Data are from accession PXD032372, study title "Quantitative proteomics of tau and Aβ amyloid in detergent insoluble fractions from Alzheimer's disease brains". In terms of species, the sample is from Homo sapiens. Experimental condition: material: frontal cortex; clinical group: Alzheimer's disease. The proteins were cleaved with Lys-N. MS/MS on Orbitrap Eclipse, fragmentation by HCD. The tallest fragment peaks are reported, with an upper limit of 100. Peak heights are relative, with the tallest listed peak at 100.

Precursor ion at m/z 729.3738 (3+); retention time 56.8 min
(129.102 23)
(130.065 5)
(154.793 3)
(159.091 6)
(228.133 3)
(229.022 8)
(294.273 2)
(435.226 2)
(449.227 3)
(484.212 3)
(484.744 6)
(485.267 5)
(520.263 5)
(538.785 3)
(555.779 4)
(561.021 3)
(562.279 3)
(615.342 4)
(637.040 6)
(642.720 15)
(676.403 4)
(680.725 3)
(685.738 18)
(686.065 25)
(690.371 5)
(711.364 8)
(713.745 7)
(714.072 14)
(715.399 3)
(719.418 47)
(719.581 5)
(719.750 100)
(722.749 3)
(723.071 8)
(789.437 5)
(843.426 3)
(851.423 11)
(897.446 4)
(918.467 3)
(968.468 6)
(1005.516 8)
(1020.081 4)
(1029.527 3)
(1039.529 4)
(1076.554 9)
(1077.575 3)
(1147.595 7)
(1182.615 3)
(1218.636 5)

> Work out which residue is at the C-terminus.
That is glycine (G).

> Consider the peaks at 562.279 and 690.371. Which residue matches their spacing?
The difference is 128.092, which corresponds to lysine (K), residue mass 128.095.

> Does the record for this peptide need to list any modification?
No, none to report.

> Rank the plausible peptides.
1. KNLEPEWAAAASEVKEQTKG, 0.99

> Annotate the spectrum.
851.423 y16++, 1076.554 y10+, 711.364 b6+, 1005.516 y9+, 1147.595 y11+, 159.091 imm(W), 484.744 b8++, 968.468 b8+, 520.263 b9++, 1218.636 y12+, 690.371 y6+, 485.267 b4+, 789.437 y7+, 897.446 b7+, 555.779 b10++, 1039.529 b9+, 538.785 y10++, 1029.527 y19++, 562.279 y5+, 449.227 b7++

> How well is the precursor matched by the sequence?
The calculated m/z comes out at 729.3744, for an error of -0.9 ppm.

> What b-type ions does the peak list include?
b4, b6, b7, b8, b9 and b10.